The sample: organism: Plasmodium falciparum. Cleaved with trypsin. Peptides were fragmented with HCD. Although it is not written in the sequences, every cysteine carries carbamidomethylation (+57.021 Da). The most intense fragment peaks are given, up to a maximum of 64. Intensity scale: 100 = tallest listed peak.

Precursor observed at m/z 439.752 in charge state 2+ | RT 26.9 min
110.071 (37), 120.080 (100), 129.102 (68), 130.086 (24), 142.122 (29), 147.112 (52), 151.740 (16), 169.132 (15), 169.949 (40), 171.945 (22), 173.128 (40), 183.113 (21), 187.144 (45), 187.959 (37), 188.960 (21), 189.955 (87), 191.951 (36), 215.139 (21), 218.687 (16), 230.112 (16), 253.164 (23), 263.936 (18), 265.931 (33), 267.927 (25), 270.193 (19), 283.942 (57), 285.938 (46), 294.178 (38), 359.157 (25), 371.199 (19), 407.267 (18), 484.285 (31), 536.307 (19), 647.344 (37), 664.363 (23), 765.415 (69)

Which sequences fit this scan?
LTQELFK 99%

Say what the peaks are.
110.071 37 ?
120.080 100 imm(F)
129.102 68 y1-H2O
130.086 24 y1-NH3
142.122 29 ?
147.112 52 y1
151.740 16 ?
169.132 15 ?
169.949 40 ?
171.945 22 ?
173.128 40 ?
183.113 21 ?
187.144 45 a2
187.959 37 ?
188.960 21 ?
189.955 87 ?
191.951 36 ?
215.139 21 b2
218.687 16 ?
230.112 16 ?
253.164 23 ?
263.936 18 ?
265.931 33 ?
267.927 25 ?
270.193 19 ?
283.942 57 ?
285.938 46 ?
294.178 38 y2
359.157 25 internal TQE
371.199 19 ?
407.267 18 y3
484.285 31 ?
536.307 19 y4
647.344 37 y5-NH3
664.363 23 y5
765.415 69 y6

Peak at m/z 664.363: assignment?
The ion observed at m/z 664.363 is y5. It represents the last 5 residues (QELFK), charge 1+.

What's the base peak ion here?
Identity of m/z 120.080: imm(F) - the immonium ion of phenylalanine.

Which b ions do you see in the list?
b2.